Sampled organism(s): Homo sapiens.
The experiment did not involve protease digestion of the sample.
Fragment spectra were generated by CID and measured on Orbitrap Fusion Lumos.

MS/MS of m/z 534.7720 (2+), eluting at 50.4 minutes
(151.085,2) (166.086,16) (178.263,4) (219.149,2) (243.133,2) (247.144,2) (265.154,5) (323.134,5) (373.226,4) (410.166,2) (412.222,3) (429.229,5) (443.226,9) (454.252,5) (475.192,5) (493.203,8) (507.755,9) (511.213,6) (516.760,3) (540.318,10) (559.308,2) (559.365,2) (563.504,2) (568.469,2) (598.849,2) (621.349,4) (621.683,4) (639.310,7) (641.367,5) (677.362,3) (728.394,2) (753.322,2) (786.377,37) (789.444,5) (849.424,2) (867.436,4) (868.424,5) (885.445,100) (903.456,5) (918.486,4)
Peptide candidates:
* EPNSTKFVF (confidence 0.99)
PTMs: none | Formula: C50H73N11O15 | Monoisotopic mass: 1067.5288 Da | Order not shown by the fragments: E1-N3
Labelled peaks:
mz,ion
166.086,y1
247.144,y2-H2O
265.154,y2
323.134,b3-H2O
410.166,b4-H2O
412.222,y3
443.226,b8-H2O++
511.213,b5-H2O
540.318,y4
639.310,b6-H2O
641.367,y5
728.394,y6
786.377,b7-H2O
885.445,b8-H2O
903.456,b8